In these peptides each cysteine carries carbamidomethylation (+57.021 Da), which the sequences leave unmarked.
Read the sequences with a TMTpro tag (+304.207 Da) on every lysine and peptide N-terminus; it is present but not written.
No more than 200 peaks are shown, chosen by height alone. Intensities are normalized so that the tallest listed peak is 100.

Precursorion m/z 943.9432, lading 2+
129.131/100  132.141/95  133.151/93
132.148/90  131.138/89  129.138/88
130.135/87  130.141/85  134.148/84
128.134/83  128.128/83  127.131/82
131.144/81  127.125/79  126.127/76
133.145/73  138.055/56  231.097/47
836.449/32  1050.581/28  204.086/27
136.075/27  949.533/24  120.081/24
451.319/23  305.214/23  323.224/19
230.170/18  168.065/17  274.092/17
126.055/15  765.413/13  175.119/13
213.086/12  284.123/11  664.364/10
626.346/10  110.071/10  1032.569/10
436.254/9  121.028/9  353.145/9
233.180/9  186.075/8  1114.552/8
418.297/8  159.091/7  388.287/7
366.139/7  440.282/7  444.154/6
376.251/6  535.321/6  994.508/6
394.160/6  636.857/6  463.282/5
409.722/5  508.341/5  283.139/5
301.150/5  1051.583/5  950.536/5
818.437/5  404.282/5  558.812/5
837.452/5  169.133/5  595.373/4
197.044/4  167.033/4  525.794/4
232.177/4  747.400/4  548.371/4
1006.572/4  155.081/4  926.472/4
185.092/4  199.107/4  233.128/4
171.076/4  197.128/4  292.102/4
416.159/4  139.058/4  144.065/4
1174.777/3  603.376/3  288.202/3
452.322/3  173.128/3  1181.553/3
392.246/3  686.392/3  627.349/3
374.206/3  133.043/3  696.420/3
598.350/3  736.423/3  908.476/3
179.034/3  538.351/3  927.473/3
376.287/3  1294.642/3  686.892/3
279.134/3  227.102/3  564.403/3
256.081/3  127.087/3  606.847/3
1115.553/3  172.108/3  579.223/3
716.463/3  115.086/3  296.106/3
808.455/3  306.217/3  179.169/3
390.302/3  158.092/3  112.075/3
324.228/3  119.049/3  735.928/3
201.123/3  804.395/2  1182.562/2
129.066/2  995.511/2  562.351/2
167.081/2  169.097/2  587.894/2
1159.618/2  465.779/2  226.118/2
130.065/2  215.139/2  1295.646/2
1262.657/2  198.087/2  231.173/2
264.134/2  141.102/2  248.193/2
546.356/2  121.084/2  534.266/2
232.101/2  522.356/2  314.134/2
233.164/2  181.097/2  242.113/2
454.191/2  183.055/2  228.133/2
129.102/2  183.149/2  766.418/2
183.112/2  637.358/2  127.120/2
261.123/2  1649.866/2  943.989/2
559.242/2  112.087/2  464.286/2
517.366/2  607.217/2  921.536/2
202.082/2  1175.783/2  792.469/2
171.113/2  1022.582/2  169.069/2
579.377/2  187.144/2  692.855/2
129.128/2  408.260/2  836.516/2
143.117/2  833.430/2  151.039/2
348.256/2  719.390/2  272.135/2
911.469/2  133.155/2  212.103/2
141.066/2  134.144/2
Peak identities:
* 231.097 = y2
* 394.160 = y3
* 436.254 = b1
* 535.321 = b2
* 664.364 = b3
* 765.413 = b4
* 836.449 = b5
* 949.533 = b6
* 1050.581 = b7
* 1262.657 = b9
* 213.086 = y2-H2O
* 607.217 = y5-H2O
* 747.400 = b4-H2O
* 818.437 = b5-H2O
* 1032.569 = b7-H2O
* 408.260 = a1
* 808.455 = a5
* 921.536 = a6
* 1022.582 = a7
* 284.123 = int. PDA
* 314.134 = int. TPD
* 444.154 = int. PDAC
* 133.043 = C(cam) immonium
* 136.075 = Y immonium
* 305.214 = intact tag
* 126.127 = reporter ion
* 127.120 = reporter ion
* 127.125 = reporter ion
* 127.131 = reporter ion
* 128.128 = reporter ion
* 128.134 = reporter ion
* 129.128 = reporter ion
* 129.131 = reporter ion
* 129.138 = reporter ion
* 130.135 = reporter ion
* 130.141 = reporter ion
* 131.138 = reporter ion
* 131.144 = reporter ion
* 132.141 = reporter ion
* 132.148 = reporter ion
* 133.145 = reporter ion
* 133.151 = reporter ion
* 133.155 = reporter ion
* 134.144 = reporter ion
* 134.148 = reporter ion
* 232.101 = y2 13C
* 306.217 = intact tag 13C
* 766.418 = b4 13C
* 837.452 = b5 13C
* 950.536 = b6 13C
* 1051.583 = b7 13C
Candidate: MVETALTPDACYPD
How sure: confident
Elemental formula: C75[13C]7H128N16[15N]2O28S2 | Calculated monoisotopic mass: 1885.8762 Da | Precursor mass error: -2.3 ppm | Explained intensity: 71% | Species: Homo sapiens | Measured neutral mass: 1885.872 Da | Residues the ladder does not order: P8-D9, A10-C11, P13-D14

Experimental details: Sample: Homo sapiens. Proteins were digested with trypsin. Instrument: Orbitrap Exploris 480; fragmentation: HCD.